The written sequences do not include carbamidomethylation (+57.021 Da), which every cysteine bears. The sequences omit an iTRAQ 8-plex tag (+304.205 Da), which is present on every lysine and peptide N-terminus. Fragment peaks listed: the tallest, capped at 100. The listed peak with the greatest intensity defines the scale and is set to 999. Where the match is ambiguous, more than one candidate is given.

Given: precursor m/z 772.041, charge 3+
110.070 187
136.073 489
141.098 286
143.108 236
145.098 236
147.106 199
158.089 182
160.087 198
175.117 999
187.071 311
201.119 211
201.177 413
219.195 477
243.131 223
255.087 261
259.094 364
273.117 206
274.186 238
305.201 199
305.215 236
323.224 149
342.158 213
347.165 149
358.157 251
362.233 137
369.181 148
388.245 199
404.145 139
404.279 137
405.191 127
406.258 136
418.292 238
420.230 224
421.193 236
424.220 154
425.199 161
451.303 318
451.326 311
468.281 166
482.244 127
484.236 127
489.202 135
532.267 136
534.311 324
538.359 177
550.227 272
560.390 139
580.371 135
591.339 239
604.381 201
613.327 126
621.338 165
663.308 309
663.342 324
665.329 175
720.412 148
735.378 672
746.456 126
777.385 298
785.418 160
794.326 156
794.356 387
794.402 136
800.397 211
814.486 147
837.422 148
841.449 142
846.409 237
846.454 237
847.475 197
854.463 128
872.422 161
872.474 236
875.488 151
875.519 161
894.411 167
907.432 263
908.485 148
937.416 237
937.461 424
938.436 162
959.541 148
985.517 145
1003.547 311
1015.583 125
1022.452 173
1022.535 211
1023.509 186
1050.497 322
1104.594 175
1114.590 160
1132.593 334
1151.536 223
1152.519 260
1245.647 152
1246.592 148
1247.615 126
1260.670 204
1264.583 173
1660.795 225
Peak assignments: 158.089 y(1)-NH3, 175.117 y(1), 273.117 y(2)-NH3, 406.258 b(1), 421.193 y(3), 534.311 b(2), 550.227 y(4), 591.339 b(3), 663.308 y(5), 777.385 b(5), 794.356 y(6), 907.432 y(7), 937.416 b(6), 1022.452 y(8), 1050.497 b(7), 1246.592 y(10)-H2O, 1264.583 y(10)
Call: TQGEGCLLEDIMLEMDR
Certainty: 0.99
Could also be: none close
Modified residues: only the fixed ones; Elemental formula: C88[13C]7H160N25[15N]O34S3; Cleavages seen: 13 of 16

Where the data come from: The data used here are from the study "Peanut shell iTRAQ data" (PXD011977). Sample from Arachis hypogaea. Proteins were digested with trypsin. Recorded on TripleTOF 5600.